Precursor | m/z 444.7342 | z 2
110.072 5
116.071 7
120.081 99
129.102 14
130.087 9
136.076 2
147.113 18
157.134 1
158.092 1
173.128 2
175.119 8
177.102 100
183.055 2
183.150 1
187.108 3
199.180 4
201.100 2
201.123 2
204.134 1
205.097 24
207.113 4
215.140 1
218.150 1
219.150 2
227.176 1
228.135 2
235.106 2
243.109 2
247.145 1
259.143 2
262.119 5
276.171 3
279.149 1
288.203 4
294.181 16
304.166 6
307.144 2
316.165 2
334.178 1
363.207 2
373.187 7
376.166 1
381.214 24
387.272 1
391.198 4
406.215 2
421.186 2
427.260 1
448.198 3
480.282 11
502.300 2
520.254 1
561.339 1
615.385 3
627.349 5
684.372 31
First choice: GFGFVSFK
Reliability: almost certain, 99%
Modifications: none
Calculated monoisotopic mass: 887.4541 Da
Matched intensity: 83%
Backbone bonds with an ion: 6 of 7
Order not shown by the fragments: G1-F2
Annotated peaks: 120.08 (immonium F), 129.10 (y_1-H2O), 130.09 (y_1-NH3), 147.11 (y_1), 177.10 (a_2), 187.11 (internal VS), 205.10 (b_2), 207.11 (internal SF-CO), 219.15 (internal FV-CO), 235.11 (internal SF), 247.15 (internal FV), 262.12 (b_3), 276.17 (y_2-H2O), 294.18 (y_2), 304.17 (internal GFV), 334.18 (y_6-NH3++), 363.21 (y_3-H2O), 381.21 (y_3), 391.20 (internal GFVS), 480.28 (y_4), 627.35 (y_5), 684.37 (y_6)

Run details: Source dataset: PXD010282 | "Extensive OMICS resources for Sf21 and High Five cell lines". The study covers Spodoptera frugiperda and Trichoplusia ni. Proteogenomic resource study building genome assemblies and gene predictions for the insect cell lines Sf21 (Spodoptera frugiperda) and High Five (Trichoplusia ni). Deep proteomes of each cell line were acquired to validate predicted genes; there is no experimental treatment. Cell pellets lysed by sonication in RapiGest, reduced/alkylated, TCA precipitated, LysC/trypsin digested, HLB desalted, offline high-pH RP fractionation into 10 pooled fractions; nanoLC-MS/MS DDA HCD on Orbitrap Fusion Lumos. Digest: trypsin. Fragments with a clear isotope pattern were recalculated as singly charged ions.